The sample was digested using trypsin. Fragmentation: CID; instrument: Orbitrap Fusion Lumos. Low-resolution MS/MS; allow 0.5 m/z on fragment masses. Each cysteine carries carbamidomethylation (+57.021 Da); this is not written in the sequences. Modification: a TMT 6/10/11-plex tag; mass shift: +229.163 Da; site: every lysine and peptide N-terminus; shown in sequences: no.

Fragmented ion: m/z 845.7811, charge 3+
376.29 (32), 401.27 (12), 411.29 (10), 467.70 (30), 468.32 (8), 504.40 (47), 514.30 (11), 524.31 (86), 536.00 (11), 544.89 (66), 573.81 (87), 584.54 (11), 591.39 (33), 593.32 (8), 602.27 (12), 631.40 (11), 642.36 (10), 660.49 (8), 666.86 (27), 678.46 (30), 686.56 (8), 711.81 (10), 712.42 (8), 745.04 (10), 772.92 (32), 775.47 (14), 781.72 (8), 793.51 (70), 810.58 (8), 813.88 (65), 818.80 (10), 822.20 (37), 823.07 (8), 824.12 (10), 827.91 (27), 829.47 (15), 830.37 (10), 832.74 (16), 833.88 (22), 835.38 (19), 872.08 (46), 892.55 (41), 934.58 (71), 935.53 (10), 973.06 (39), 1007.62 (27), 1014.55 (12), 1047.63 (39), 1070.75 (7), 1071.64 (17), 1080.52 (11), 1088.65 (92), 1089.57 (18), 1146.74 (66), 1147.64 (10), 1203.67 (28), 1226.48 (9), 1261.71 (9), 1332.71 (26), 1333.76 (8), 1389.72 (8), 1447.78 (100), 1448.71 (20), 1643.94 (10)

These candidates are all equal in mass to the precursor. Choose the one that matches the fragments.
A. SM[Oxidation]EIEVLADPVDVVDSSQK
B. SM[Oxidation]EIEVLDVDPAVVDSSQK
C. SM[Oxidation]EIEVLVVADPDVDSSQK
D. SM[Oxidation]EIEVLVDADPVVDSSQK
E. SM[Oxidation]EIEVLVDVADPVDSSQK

D, SM[Oxidation]EIEVLVDADPVVDSSQK.

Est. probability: 99%
Fragment ions: y1 = 376.29 | y2 = 504.40 | b7^2 = 524.31 | y8^2 = 544.89 | y3 = 591.39 | b3 = 593.32 | y9^2 = 602.27 | b9^2 = 631.40 | y4-18 = 660.49 | b10^2 = 666.86 | y4 = 678.46 | y11-18^2 = 686.56 | y12^2 = 745.04 | b12^2 = 772.92 | y5-18 = 775.47 | y5 = 793.51 | b13^2 = 822.20 | b5 = 835.38 | b14^2 = 872.08 | y6 = 892.55 | b6 = 934.58 | b6 iso1 = 935.53 | b16^2 = 973.06 | b17-18^2 = 1007.62 | b7 = 1047.63 | y8-18 = 1070.75 | y8-17 or b18-18^2 = 1071.64 | b18^2 = 1080.52 | y8 = 1088.65 | y8 iso1 = 1089.57 | b8 = 1146.74 | b8 iso1 = 1147.64 | y9 = 1203.67 | b9 = 1261.71 | b10 = 1332.71 | b10 iso1 = 1333.76 | y11 = 1389.72 | b11 = 1447.78 | b11 iso1 = 1448.71 | b13 = 1643.94